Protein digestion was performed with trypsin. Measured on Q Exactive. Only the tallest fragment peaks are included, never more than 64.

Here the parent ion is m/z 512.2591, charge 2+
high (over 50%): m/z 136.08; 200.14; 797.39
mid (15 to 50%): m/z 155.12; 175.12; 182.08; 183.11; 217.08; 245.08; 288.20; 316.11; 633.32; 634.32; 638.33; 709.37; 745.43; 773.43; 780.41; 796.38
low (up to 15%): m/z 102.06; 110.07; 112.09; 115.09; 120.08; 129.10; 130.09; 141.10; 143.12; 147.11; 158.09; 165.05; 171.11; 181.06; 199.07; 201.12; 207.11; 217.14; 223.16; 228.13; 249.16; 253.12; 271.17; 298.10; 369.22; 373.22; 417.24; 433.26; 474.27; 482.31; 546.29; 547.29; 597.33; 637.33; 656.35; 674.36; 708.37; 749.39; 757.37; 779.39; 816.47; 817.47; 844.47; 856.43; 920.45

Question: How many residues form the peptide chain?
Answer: 8 amino acid residues.

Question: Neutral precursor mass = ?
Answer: 1022.504 Da, i.e. (m/z − 1.00728) × 2.

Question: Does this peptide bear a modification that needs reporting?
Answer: No.

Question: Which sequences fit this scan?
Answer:
1) NIYSEELR 0.99

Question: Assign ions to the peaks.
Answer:
* 102.06 = Imm-E
* 112.09 = Imm-R-17
* 136.08 = Imm-Y
* 158.09 = y_1-17
* 175.12 = y_1
* 200.14 = a_2
* 228.13 = b_2
* 271.17 = y_2-17
* 288.20 = y_2
* 417.24 = y_3
* 546.29 = y_4
* 633.32 = y_5
* 796.38 = y_6

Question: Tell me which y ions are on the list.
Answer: y1, y2, y3, y4, y5 and y6.

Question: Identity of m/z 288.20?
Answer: That peak, m/z 288.20, is y_2: the last 2 residues (LR), charge 1+.